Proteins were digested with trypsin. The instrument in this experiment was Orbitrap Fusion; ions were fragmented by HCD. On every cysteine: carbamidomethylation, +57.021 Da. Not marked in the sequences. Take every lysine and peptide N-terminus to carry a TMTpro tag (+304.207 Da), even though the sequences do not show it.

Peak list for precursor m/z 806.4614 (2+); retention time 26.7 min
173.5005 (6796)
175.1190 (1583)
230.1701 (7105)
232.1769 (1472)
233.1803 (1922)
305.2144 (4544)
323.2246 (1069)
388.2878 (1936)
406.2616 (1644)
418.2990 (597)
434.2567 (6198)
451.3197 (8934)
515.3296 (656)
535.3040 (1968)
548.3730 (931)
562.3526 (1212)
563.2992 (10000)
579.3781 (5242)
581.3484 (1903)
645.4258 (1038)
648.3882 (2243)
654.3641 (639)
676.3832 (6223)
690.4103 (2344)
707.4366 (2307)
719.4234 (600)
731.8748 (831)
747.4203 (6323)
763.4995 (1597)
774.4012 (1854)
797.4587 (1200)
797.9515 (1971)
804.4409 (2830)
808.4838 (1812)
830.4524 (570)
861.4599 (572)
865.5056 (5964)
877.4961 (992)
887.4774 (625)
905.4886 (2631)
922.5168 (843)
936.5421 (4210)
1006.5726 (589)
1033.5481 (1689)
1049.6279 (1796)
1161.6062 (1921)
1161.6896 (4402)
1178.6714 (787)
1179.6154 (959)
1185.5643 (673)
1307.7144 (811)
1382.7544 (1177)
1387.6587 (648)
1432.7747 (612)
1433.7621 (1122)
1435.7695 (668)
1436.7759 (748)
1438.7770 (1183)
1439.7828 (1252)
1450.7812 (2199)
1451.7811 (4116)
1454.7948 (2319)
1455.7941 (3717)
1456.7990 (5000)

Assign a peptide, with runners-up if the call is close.
EELAGTQQK, 99%

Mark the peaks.
- 305.2144: cleaved tag
- 406.2616: a1
- 434.2567: b1
- 451.3197: y1
- 535.3040: a2
- 562.3526: y2-NH3
- 563.2992: b2
- 579.3781: y2
- 648.3882: a3
- 676.3832: b3
- 690.4103: y3-NH3
- 707.4366: y3
- 719.4234: a4
- 747.4203: b4
- 797.4587: p-H2O++
- 797.9515: p-NH3++
- 804.4409: b5
- 808.4838: y4
- 865.5056: y5
- 877.4961: a6
- 887.4774: b6-H2O
- 905.4886: b6
- 936.5421: y6
- 1033.5481: b7
- 1049.6279: y7
- 1161.6062: b8
- 1178.6714: y8

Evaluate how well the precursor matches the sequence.
Calc. m/z 806.4635, error -2.6 ppm.

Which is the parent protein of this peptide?
Kinesin light chain (Klc2, A0A8I5Y868), residues 181 to 189 (shared; other genes: 1).